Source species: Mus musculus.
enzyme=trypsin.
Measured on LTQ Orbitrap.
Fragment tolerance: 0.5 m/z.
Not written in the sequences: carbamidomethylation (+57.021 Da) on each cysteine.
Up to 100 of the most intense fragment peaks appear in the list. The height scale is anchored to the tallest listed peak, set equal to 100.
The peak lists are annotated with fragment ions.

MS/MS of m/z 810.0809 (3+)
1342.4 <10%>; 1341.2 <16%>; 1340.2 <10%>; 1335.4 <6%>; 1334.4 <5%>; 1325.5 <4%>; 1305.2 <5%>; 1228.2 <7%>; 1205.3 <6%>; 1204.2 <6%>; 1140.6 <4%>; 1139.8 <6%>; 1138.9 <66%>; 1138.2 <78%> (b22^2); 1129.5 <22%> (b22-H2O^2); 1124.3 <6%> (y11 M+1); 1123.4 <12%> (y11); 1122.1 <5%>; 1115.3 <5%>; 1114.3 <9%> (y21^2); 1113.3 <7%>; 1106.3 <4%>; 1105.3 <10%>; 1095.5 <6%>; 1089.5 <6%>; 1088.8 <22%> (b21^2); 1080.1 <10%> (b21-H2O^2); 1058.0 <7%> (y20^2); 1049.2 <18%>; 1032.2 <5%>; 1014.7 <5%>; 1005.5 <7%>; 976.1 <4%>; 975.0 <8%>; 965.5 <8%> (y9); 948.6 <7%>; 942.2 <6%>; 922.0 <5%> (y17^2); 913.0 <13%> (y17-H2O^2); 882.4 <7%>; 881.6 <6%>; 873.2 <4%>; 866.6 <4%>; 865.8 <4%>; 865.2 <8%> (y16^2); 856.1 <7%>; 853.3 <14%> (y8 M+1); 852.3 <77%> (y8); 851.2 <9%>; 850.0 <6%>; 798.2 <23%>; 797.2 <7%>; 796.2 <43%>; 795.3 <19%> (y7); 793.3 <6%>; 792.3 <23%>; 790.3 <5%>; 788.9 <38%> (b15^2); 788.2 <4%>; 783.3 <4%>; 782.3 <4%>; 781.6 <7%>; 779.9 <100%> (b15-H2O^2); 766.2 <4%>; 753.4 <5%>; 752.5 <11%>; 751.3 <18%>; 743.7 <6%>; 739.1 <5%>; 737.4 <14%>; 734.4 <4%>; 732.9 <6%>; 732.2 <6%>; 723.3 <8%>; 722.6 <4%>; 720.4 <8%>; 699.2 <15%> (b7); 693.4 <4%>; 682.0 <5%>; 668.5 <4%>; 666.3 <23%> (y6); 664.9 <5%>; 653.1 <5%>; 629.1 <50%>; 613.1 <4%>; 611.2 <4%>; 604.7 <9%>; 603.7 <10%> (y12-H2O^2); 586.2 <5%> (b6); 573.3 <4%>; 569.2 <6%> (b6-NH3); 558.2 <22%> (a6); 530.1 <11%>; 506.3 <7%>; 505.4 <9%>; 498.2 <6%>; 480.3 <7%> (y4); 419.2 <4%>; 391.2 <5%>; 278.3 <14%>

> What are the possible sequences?
1) AEISNAIDQYVTGTIGEGEDLVK[+6.0201]: 0.99

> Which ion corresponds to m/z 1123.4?
Assignment for m/z 1123.4: y11, i.e. the last 11 residues (GTIGEGEDLVK), charge 1+.

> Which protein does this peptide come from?
Bifunctional purine biosynthesis protein ATIC (Atic, Q9CWJ9), residues 485 to 507.

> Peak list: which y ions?
y4, y6, y7, y8, y9, y11, y16, y17, y20 and y21.

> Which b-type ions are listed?
b6, b7, b15, b21 and b22.